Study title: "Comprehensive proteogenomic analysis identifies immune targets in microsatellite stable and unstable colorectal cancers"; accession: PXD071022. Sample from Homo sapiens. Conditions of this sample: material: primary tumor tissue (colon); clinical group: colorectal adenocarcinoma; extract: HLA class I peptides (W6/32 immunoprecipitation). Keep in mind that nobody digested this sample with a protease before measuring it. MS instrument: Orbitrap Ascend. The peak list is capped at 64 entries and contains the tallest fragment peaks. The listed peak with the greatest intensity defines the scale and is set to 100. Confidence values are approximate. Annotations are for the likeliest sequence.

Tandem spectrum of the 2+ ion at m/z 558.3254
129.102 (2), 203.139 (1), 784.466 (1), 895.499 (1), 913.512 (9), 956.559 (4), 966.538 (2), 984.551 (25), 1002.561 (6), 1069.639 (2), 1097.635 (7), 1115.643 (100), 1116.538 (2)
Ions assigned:
- y2 +AL, 203.14
- y8, 1002.56
- b6, 784.47
- b7 +E, 913.51
- b8 +A, 984.55
- b7-H2O, 895.50
- b8-H2O, 966.54
- a8, 956.56
- p, 1115.64
Proposed sequence: LKRKEEEAL (0.99)
Formula: C48H86N14O16; Calculated mass: 1114.6346 Da; Error: +1.5 ppm; Bond coverage: 4 of 8; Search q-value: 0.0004; Residues the ladder does not order: K2-E6